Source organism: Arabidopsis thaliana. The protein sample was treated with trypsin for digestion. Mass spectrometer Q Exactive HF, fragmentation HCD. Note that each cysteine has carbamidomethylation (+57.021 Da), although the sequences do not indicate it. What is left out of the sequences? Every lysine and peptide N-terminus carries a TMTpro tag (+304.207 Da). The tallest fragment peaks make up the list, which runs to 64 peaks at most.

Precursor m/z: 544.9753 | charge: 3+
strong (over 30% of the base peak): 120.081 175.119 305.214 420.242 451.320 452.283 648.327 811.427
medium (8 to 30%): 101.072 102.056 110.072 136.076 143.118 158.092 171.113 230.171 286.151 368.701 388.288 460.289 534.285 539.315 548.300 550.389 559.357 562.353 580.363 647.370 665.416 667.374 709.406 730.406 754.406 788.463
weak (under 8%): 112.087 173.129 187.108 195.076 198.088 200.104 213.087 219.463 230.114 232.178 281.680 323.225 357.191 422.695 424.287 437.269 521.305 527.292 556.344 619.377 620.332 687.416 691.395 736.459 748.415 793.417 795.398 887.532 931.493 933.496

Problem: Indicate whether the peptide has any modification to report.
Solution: No modifications to list.

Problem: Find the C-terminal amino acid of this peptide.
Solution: It is lysine (K).

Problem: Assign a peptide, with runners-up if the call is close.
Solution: FSQSGIEEK, probability 99%

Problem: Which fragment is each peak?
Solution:
m/z 101.072: Q immonium
m/z 102.056: E immonium
m/z 120.081: F immonium
m/z 281.680: y2-H2O++
m/z 305.214: cleaved tag
m/z 424.287: a1
m/z 451.320: y1
m/z 452.283: b1
m/z 521.305: b2-H2O
m/z 539.315: b2
m/z 562.353: y2-H2O
m/z 580.363: y2
m/z 667.374: b3
m/z 691.395: y3-H2O
m/z 709.406: y3
m/z 754.406: b4
m/z 793.417: b5-H2O
m/z 811.427: b5

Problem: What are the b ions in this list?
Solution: b1, b2, b3, b4 and b5.

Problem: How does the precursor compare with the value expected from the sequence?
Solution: Error +1.5 ppm vs. calculated m/z 544.9745.

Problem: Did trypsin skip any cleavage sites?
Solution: There are none.